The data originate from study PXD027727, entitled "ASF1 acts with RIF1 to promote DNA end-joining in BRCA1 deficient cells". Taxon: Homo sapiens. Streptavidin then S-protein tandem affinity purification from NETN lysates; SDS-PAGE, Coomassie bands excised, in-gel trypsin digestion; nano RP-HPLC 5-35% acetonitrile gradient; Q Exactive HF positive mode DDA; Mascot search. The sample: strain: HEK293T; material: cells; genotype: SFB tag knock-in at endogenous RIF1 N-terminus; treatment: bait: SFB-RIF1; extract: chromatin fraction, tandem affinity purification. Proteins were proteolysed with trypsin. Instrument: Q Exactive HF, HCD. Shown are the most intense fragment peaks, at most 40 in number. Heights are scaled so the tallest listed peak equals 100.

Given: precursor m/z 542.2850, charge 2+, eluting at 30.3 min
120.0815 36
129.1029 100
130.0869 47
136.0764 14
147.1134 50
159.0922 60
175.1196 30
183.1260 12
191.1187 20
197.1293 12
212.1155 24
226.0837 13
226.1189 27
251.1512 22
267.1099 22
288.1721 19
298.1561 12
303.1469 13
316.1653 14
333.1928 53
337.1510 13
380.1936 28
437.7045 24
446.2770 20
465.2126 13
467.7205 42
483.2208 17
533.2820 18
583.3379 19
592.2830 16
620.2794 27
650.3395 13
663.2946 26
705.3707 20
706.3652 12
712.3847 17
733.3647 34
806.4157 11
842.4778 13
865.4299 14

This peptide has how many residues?
A total of 8 residues.

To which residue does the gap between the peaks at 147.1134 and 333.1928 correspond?
gap=186.0794; residue=tryptophan (W); residue mass=186.0793

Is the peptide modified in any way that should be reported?
No, there is none to report.

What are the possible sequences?
ENKEHLWK
Confidence: firm, 99%

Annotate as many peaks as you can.
y1-H2O 129.1029 | immonium W 159.0922 | y2 333.1928 | y1 147.1134 | y1-NH3 130.0869 | b6-H2O 733.3647 | int EHL 380.1936 | b5-H2O 620.2794 | y3 446.2770 | y4 583.3379 | prec-H2O^2+ 533.2820 | b4-H2O 483.2208 | y5 712.3847 | y2-NH3 316.1653 | b2-H2O 226.0837

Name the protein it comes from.
Telomere-associated protein RIF1 (RIF1, Q5UIP0), residues 640 to 647.

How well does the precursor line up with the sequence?
Theory gives m/z 542.2827; the error is then +4.2 ppm.

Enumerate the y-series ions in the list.
y1, y2, y3, y4 and y5.